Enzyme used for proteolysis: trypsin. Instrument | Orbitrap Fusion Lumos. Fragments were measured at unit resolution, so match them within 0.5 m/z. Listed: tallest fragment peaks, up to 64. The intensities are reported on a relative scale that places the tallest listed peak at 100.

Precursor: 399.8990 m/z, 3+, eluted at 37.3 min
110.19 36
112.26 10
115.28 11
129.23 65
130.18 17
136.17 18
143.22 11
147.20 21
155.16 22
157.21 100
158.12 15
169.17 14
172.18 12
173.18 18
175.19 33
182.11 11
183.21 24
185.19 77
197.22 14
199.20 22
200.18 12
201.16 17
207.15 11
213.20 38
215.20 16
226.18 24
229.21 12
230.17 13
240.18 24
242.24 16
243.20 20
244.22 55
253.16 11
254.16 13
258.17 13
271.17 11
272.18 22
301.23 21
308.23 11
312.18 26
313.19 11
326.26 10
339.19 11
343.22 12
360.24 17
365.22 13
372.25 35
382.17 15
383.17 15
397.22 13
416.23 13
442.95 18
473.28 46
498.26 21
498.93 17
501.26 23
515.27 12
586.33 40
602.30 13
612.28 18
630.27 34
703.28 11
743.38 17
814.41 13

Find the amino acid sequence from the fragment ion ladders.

From precursor m/z 399.8990 and charge 3+, the neutral mass comes to 1196.675 Da.

y series, C-terminal end first, starting from the mass of water plus a proton (19.018):
y1 147.20: +128.18 = K/Q
y2 244.22: +97.02 = P
y3 372.25: +128.03 = K/Q
y4 501.26: +129.01 = E
y5 630.27: +129.01 = E
y6 743.38: +113.11 = L/I
y7 814.41: +71.03 = A
Difference between MH+ and the last y ion: 383.27 = a gap (residues unknown)

Combined: [383.27]ALEE(K/Q)P(K/Q). These steps give only the mass of each gap. L is written for L/I.

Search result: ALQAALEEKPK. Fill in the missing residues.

383.27: ALQA, 383.217 by calculation
Calculated mass 1196.676 Da; observed 1196.675 Da.

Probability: 99%
Labelled peaks: y1 147.20 | a2 157.21 | b2 185.19 | y2-H2O 226.18 | y2 244.22 | y3 372.25 | y4 501.26 | y5 630.27 | y6 743.38 | y7 814.41